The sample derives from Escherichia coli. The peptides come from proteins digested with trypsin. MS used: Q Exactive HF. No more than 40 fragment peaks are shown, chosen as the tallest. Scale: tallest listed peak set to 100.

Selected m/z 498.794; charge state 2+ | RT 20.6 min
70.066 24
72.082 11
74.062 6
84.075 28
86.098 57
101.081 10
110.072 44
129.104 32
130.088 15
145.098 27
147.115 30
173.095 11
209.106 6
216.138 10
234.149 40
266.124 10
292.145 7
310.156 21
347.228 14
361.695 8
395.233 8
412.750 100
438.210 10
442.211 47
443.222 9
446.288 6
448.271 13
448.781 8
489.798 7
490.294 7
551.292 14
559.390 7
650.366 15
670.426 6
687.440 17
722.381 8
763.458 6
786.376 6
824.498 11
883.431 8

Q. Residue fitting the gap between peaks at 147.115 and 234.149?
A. The difference is 87.034, which corresponds to serine (S), residue mass 87.032.

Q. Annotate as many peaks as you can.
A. 147.115 (y1), 234.149 (y2), 347.228 (y3), 559.390 (y5), 687.440 (y6), 824.498 (y7), 412.750 (y7(2+)), 448.271 (y8(2+)), 173.095 (b2), 310.156 (b3), 438.210 (b4), 551.292 (b5), 650.366 (b6), 763.458 (b7), 129.104 (y1-H2O), 130.088 (y1-NH3), 216.138 (y2-H2O), 670.426 (y6-NH3), 292.145 (b3-H2O), 145.098 (a2), 489.798 (p-H2O(2+)), 209.106 (int. AH), 266.124 (int. HQ), 72.082 (imm(V)), 74.062 (imm(T)), 86.098 (imm(L/I)), 110.072 (imm(H)), 490.294 (p-H2O(2+) M+1)

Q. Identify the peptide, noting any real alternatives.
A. TAHQLVLSK [confident]

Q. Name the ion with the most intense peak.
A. The signal at m/z 412.750 corresponds to y7(2+), namely the last 7 residues (HQLVLSK), charge 2+.